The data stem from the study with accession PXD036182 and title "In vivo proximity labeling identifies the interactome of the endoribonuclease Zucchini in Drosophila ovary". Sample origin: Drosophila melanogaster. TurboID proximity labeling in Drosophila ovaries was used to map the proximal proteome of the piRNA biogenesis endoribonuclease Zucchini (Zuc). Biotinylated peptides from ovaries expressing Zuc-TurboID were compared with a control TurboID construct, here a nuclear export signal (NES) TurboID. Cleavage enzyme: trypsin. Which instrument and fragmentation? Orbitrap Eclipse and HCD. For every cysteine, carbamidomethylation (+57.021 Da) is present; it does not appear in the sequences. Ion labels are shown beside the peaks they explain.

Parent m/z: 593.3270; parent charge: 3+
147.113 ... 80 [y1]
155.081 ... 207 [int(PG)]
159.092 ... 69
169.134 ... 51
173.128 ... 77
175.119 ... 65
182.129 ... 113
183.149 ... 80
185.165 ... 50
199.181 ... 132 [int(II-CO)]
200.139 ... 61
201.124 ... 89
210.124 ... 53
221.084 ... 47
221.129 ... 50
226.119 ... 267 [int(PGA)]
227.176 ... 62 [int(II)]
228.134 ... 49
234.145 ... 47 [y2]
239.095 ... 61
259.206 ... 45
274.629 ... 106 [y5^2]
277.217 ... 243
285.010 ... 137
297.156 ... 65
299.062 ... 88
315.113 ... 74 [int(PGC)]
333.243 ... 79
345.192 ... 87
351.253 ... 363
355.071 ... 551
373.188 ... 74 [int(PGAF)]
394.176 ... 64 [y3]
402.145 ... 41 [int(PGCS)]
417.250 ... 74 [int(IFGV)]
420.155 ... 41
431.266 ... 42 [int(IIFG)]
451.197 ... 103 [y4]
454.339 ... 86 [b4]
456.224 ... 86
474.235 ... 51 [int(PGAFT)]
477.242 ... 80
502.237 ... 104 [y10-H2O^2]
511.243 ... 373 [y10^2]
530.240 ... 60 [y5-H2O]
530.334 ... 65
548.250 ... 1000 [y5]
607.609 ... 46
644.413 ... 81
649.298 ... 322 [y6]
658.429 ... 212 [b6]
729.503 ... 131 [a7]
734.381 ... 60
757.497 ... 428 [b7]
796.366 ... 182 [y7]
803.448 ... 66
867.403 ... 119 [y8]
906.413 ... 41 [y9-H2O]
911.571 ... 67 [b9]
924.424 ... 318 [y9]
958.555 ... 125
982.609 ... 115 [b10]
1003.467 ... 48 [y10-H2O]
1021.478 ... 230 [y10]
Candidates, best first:
* KVIIFGVPGAFTPGCSK - 0.99
Mods: only the fixed ones; Molecular formula: C83H132N20O21S; Calculated mass: 1776.9597 Da; Precursor mass error: -0.3 ppm; Cleavages seen: 12 of 16; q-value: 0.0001; From protein: Peroxiredoxin-5 (Prx5, Q960M4); Protein positions: 65-81; Species: Drosophila melanogaster; Neutral mass: 1776.959 Da